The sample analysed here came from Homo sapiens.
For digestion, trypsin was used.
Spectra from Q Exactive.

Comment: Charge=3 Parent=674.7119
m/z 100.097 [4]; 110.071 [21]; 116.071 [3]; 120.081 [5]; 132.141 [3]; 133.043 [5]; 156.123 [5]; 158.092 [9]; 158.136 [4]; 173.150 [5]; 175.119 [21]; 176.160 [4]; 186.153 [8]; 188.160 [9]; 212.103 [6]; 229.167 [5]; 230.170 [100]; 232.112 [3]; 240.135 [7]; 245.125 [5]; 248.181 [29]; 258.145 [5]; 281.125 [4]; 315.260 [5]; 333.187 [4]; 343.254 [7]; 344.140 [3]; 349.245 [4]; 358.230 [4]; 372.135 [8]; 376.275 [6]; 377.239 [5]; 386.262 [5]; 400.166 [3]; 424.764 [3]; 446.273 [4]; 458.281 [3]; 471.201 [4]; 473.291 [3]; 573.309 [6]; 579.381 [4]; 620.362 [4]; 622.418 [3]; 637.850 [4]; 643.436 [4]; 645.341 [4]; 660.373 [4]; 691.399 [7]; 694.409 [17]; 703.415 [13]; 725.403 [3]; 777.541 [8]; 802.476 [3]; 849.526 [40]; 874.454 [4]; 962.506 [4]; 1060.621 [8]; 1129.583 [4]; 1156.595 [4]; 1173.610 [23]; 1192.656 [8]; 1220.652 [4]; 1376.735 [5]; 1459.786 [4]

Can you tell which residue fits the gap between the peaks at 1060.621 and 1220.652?
The gap amounts to 160.031; the matching residue is cysteine (C) with carbamidomethylation at residue mass 160.031.

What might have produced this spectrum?
[TMT6plex]-FK[TMT6plex]DPNC[Carbamidomethyl]VGTVLASR (very strong)

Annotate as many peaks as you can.
y1 at 175.12, y3 at 333.19, y4 at 446.27, y7 at 703.42, y8 at 802.48, y9 at 962.51, y11 at 1173.61, b1 at 377.24, b3 at 849.53, b5 at 1060.62, b6 at 1220.65, b7^2+ at 660.37, b8 at 1376.74, y1-17 at 158.09, y2-17 at 245.13, y11-17 at 1156.60, b9-18 at 1459.79, a1 at 349.25, a6 at 1192.66, VGT-18 internal at 240.14, VGT internal at 258.15, PNC[Carbamidomethyl] internal at 372.14, PNC[Carbamidomethyl]V internal at 471.20, immonium F at 120.08, immonium C(cam) at 133.04, whole tag at 230.17

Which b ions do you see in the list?
b1, b3, b5, b6, b7 and b8.

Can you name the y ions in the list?
y1, y3, y4, y7, y8, y9 and y11.